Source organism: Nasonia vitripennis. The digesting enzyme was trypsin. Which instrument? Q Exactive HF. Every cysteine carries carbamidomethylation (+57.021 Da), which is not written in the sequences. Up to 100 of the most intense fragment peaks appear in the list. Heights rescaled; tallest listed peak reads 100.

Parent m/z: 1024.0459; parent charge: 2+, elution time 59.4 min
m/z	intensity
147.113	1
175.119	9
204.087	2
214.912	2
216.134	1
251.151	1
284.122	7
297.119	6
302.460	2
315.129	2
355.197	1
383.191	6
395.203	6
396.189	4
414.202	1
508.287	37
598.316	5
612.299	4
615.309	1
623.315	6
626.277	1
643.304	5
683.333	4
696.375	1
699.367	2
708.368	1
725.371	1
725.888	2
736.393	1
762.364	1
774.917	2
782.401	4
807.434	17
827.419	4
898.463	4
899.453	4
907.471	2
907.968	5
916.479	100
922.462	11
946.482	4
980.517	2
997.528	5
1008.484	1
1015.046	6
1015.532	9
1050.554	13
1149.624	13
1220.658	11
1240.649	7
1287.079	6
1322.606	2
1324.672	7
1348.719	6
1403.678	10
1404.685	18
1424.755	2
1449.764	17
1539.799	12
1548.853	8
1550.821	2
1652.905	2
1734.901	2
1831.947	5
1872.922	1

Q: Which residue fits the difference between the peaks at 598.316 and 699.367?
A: gap=101.051; residue=threonine (T); residue mass=101.048

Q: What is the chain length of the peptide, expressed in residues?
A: The peptide is 19 residues long.

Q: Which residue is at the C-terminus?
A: Arginine, R.

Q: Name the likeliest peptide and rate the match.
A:
#1 SKPGEVTQAVKDAIDIGYR (prob. 0.99)

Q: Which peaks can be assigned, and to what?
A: 175.119 (y1), 216.134 (b2), 284.122 (internal PGE), 383.191 (internal PGEV), 395.203 (y3), 508.287 (y4), 598.316 (b6), 612.299 (internal PGEVTQ), 623.315 (y5), 699.367 (b7), 736.393 (y6), 774.917 (y14^2), 807.434 (y7), 827.419 (b8), 898.463 (b9), 907.471 (y17-H2O^2), 907.968 (y17-NH3^2), 916.479 (y17^2), 922.462 (y8), 980.517 (y18^2), 997.528 (b10), 1015.046 (p-H2O^2), 1015.532 (p-NH3^2), 1050.554 (y9), 1149.624 (y10), 1220.658 (y11), 1240.649 (b12), 1348.719 (y12), 1449.764 (y13), 1539.799 (b15), 1734.901 (y16), 1831.947 (y17)